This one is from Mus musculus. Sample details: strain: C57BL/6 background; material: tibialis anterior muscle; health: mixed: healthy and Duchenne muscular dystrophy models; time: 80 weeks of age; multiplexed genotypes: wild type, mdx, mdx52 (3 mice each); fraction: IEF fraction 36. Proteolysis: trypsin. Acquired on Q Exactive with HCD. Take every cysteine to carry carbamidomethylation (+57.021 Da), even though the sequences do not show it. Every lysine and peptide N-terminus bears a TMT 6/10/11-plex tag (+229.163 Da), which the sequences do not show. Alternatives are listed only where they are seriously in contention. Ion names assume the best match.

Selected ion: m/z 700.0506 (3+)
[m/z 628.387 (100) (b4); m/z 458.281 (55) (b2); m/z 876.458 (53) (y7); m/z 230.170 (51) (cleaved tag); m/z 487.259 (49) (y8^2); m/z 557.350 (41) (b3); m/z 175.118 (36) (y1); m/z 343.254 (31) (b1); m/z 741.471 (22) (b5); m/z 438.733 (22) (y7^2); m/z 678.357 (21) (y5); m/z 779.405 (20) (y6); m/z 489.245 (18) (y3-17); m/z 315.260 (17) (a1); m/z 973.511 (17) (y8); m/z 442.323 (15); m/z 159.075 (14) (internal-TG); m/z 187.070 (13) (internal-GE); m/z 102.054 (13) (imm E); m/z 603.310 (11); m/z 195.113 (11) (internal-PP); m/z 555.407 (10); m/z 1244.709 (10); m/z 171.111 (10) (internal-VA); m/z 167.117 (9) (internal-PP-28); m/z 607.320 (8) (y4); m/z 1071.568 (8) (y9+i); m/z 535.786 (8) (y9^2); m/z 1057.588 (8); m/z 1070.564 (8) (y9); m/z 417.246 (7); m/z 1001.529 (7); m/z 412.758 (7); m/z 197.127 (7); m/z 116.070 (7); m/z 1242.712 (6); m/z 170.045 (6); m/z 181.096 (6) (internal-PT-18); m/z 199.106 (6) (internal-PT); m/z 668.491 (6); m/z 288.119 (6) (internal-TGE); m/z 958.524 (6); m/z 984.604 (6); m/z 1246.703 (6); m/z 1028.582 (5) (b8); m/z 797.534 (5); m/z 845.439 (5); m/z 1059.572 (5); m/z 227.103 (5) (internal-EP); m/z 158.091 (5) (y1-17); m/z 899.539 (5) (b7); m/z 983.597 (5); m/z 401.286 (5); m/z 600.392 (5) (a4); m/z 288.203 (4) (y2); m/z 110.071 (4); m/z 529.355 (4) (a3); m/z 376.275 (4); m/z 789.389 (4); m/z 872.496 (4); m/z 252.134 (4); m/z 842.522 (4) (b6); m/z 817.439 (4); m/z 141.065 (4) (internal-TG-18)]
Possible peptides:
1) LDVAITGEPPPTATW(diox)LR (confidence 90%)
PTMs: dioxidation on W15
Precursor mass error: -0.4 ppm
Intensity explained: 80%
Bonds covered: 15 of 16
Source protein: Myosin-binding protein C, fast-type (Mybpc2, Q5XKE0)
Position in protein: 559-575
Species: Mus musculus
Residues the ladder does not order: T14-W15